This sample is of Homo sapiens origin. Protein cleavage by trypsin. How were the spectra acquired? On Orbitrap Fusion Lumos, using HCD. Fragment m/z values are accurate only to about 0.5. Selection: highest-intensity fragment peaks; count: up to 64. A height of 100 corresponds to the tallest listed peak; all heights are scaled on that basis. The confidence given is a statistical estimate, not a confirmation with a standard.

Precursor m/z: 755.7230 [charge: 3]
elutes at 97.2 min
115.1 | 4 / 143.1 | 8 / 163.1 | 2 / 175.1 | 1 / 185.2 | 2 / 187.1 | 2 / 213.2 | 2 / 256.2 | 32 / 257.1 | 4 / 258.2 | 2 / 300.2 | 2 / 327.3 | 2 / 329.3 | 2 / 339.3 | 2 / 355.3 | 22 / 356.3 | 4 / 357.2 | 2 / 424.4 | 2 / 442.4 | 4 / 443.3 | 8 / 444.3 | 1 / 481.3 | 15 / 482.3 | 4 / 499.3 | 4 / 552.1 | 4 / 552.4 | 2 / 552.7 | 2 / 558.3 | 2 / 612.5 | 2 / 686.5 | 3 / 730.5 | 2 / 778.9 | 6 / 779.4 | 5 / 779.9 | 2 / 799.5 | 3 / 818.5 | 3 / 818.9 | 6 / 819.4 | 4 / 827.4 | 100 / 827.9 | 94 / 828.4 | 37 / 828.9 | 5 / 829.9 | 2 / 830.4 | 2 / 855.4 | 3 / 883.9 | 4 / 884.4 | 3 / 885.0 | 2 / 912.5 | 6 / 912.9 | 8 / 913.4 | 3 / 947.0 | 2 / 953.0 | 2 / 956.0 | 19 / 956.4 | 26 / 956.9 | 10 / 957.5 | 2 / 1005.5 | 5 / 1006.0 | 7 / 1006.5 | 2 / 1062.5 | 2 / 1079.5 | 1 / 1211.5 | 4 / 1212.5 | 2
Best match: [+43.0058]-VLVSGLPPSGSWQDLKDHMR (confidence 90%)
Mods: carbamylation on the N-terminus; Molecular formula: C99H157N29O30S; Calculated monoisotopic mass: 2264.1372 Da; Matched intensity: 50%; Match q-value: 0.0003; Species: Homo sapiens; Observed mass: 2264.147 Da; Residues whose order the peaks leave open: P8-D14, H18-M19
Fragment ions:
a1: 115.1
b1: 143.1
y1: 175.1
b2: 256.2
a3: 327.3
b3: 355.3
b3 isotope: 356.3
b4-H2O: 424.4
b4: 442.4
y3: 443.3
y3 isotope: 444.3
b5-H2O: 481.3
b5-H2O isotope: 482.3
b5: 499.3
y4: 558.3
y5: 686.5
y13 2+: 778.9
y6: 799.5
y14-H2O 2+: 818.5
y14 2+: 827.4
y15 2+: 883.9
y17 2+: 956.4
y18 2+: 1005.5